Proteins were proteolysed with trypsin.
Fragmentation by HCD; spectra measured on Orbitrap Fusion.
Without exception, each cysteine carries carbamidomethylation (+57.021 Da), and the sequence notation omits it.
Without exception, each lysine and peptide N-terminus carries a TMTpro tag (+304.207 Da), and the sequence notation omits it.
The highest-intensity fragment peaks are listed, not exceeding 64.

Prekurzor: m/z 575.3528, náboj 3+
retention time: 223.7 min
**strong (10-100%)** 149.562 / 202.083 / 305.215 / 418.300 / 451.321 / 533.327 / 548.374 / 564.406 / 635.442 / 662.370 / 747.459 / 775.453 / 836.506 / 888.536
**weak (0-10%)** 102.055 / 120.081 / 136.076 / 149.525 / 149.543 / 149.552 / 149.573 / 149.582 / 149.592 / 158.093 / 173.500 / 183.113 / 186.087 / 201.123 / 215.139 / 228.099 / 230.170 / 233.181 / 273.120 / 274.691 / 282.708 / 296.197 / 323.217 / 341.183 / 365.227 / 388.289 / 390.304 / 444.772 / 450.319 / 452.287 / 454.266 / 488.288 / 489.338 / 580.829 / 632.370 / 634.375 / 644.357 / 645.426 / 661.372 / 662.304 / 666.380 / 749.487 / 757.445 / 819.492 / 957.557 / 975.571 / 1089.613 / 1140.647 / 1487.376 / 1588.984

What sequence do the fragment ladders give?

The precursor's neutral mass is 1723.037 Da, given m/z 575.3528 and charge 3+.

In the y series, reading runs from the C-terminus and begins at water plus a proton (19.018):
y1 451.321: +432.303 = K(+304.21)
y2 564.406: +113.085 = L/I
y3 635.442: +71.036 = A
y4 749.487: +114.045 = N
Between the last y ion and the whole peptide (MH+): 974.56 = an unassigned stretch

b-ion ladder, read starting at the N-terminus, from a single proton (1.007):
b1 418.300: +417.293 = L/I with the terminal +304.21
b2 533.327: +115.027 = perhaps D
b3 662.370: +129.043 = E
b4 775.453: +113.083 = L/I
b5 888.536: +113.083 = L/I
b6 975.571: +87.035 = S
b7 1089.613: +114.042 = N
Whole peptide (MH+, less water) minus the last b ion: 616.42 = an unassigned stretch

Putting the steps together: L<115.027>ELLSNALK. This is not a full sequence. Read L as L or I.

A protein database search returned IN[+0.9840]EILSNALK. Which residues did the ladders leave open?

The gap of 115.027 is N[+0.9840], calculated 115.027.
Whole peptide: calculated 1723.038 Da, measured 1723.037.

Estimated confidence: 0.99
Matched peaks:
immonium E: 102.06
internal NA-CO: 158.09
internal LS-H2O: 183.11
internal NA: 186.09
internal LS: 201.12
internal SN: 202.08
internal SNA: 273.12
y2++: 282.71
intact tag: 305.22
a1: 390.30
b1: 418.30
y1: 451.32
b2: 533.33
y2: 564.41
a3: 634.38
y3: 635.44
b3-H2O: 644.36
b3: 662.37
a4: 747.46
y4: 749.49
b4-H2O: 757.45
b4: 775.45
y5-NH3: 819.49
b5: 888.54
b6-H2O: 957.56
b6: 975.57
b7: 1089.61